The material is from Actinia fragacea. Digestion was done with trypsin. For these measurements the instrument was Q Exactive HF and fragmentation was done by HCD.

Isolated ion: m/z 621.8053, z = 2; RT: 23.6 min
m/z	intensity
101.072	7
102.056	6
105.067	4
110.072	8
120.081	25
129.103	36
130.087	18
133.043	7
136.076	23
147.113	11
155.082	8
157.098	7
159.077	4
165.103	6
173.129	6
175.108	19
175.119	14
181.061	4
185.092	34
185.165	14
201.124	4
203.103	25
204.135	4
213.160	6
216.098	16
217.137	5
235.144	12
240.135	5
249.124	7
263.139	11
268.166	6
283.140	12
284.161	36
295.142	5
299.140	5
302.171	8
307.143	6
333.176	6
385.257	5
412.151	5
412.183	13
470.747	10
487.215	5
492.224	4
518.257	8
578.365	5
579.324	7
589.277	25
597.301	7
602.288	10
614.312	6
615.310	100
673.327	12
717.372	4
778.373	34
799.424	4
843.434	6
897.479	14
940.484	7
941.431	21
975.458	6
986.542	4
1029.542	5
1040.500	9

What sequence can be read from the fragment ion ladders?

Precursor m/z 621.8053 at 2+ works out to 1241.596 Da neutral mass.

Start at 19.018 (water plus a proton) and follow the y series from the C-terminus:
y1 147.113: +128.095 = K
y2 204.135: +57.022 = G
y3 333.176: +129.041 = E
y5 518.257: +185.081 = tentatively A + N, or G + Q, order unknown
y6 615.310: +97.053 = P
y7 778.373: +163.063 = Y
y8 941.431: +163.058 = Y
y9 1040.500: +99.069 = V
From the final y ion to the whole peptide (MH+): 202.10 = maybe T + T

Take a proton (1.007) as the start and read the b series from the N-terminus:
b2 203.103: +202.096 = tentatively A + M, or T + T, order unknown
b3 302.171: +99.068 = V

Together the steps give (202.096 Da)VYYP(185.081 Da)EGK, with each open stretch written as its mass.

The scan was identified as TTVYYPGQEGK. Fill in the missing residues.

202.096 Da is TT, whose residues add up to 202.095.
185.081 Da is GQ, whose residues add up to 185.080.
The whole peptide comes to 1241.593 Da, against 1241.596 measured.

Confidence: near certain
Labelled peaks:
- 101.072: Imm-Q
- 102.056: Imm-E
- 129.103: y(1)-H2O
- 130.087: y(1)-NH3
- 136.076: Imm-Y
- 147.113: y(1)
- 155.082: int(PG)
- 173.129: int(TV-CO)
- 175.108: a(2)
- 185.092: b(2)-H2O
- 201.124: int(TV)
- 203.103: b(2)
- 204.135: y(2)
- 235.144: int(VY-CO)
- 263.139: int(VY)
- 283.140: int(PGQ)
- 284.161: b(3)-H2O
- 302.171: b(3)
- 333.176: y(3)
- 412.183: int(PGQE)
- 518.257: y(5)
- 597.301: y(6)-H2O
- 615.310: y(6)
- 778.373: y(7)
- 941.431: y(8)
- 1040.500: y(9)